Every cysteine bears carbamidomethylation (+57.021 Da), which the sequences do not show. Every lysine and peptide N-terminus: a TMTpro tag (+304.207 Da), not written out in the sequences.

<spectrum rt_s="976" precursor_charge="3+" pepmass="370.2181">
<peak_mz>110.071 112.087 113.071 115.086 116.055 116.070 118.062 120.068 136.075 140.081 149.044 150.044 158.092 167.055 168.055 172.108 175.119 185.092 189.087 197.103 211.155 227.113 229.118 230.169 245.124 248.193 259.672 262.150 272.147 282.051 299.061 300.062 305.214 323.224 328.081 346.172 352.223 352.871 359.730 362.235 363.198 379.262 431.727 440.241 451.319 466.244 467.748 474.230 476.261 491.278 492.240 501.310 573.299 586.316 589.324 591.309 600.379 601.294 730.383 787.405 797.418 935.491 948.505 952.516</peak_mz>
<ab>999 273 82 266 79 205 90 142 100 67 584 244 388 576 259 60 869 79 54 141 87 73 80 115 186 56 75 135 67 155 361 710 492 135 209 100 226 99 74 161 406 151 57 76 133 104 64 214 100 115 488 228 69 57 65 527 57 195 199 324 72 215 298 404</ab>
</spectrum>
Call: GRVETSR (confident, 99%)
Mods: only the fixed ones | Calculated monoisotopic mass: 1107.6321 Da | Error: +0.3 ppm | Intensity explained: 35% | Cleavages seen: 6 of 6 | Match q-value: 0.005 | Residues whose order the peaks leave open: none
Fragment ions:
* 112.09 = immonium R-17
* 158.09 = y1-17
* 175.12 = y1
* 245.12 = y2-17
* 259.67 = b2^2+
* 262.15 = y2
* 305.21 = cleaved tag
* 346.17 = y3-17
* 362.24 = b1
* 363.20 = y3
* 474.23 = y4-18
* 492.24 = y4
* 501.31 = b2-17
* 573.30 = y5-18
* 591.31 = y5
* 600.38 = b3-17
* 730.38 = y6-17

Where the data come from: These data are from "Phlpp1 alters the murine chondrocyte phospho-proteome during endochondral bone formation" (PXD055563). Sample source (organism): Mus musculus. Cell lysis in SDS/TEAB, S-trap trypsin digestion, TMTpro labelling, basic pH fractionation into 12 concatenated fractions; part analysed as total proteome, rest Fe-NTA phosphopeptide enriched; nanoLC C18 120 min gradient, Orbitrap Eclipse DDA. Conditions of this sample: material: chondrocytes; extract: total protein (unenriched); fraction: 06. For digestion, trypsin was used.